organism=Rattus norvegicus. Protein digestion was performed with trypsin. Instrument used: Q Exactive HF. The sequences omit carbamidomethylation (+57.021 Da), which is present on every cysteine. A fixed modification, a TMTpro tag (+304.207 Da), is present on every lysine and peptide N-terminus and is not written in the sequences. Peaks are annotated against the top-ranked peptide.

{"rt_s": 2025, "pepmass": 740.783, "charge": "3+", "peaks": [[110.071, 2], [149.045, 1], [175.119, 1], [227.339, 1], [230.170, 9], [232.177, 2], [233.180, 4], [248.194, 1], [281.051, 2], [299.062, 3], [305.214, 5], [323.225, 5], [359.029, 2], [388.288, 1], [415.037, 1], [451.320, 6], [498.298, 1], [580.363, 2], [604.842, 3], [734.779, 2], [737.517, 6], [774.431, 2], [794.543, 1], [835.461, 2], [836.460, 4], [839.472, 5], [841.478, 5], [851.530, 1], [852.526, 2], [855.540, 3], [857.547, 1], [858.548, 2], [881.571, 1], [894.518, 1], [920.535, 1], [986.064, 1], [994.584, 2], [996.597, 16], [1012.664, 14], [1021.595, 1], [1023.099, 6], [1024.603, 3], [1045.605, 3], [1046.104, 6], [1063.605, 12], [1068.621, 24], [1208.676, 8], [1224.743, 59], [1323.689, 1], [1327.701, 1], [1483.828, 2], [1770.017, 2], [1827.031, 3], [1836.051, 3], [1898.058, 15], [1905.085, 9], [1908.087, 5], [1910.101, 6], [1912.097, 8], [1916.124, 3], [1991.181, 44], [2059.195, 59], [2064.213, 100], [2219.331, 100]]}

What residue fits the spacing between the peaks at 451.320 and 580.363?
With a residue mass of 129.043, glutamate (E) matches the gap of 129.043.

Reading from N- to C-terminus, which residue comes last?
K = lysine.

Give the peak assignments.
- y(1)+ +K, 451.32
- y(2)+ +E, 580.36
- y(3)+ +K, 1012.66
- y(5)+ +PD, 1224.74
- y(8)+ +GSD, 1483.83
- b(1)+ +K, 737.52
- b(2)+ +G, 794.54
- b(3)+ +S, 881.57
- b(4)+ +D, 996.60
- b(6)+ +PD, 1208.68
- b(6)++, 604.84
- b(8)+ +KE, 1770.02
- p-H2O+++, 734.78
- cleaved tag, 305.21

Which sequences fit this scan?
KGSDPDKEK (confidence 99%)